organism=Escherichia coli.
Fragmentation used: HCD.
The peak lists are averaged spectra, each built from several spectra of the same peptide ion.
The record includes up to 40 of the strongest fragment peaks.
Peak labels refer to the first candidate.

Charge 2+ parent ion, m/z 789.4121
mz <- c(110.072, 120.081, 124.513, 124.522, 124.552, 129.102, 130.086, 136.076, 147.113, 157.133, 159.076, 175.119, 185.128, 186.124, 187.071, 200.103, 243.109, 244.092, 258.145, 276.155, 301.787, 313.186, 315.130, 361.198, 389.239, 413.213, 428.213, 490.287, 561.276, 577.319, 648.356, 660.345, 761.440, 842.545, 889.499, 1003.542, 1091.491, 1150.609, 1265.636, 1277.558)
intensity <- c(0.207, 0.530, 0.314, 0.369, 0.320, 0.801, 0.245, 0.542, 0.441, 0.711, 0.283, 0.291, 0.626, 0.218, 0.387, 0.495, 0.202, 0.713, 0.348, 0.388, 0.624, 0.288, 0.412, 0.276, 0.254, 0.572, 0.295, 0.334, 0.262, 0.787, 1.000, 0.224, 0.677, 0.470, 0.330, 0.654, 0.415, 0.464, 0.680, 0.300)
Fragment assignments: 147.11 = y1 +K; 276.16 = y2 +E; 389.24 = y3 +L; 490.29 = y4 +T; 577.32 = y5 +S; 648.36 = y6 +A; 761.44 = y7 +L; 889.50 = y8 +Q; 1003.54 = y9 +N; 1150.61 = y10 +F; 1265.64 = y11 +D; 185.13 = b2 +LA; 313.19 = b3 +Q; 428.21 = b4 +D; 129.10 = y1-H2O; 130.09 = y1-NH3; 258.15 = y2-H2O; 157.13 = a2; 159.08 = int. AS; 200.10 = int. AQ; 243.11 = int. NQ; 244.09 = int. QD; 315.13 = int. AQD; 120.08 = imm F
Putative IDs:
1. LAQDFNQLASTLEK, probability 0.99
Mods: none; Calculated monoisotopic mass: 1576.8097 Da; Share of listed intensity explained: 67%; Bonds covered: 12 of 13; Stretches of unproven order: L1-A2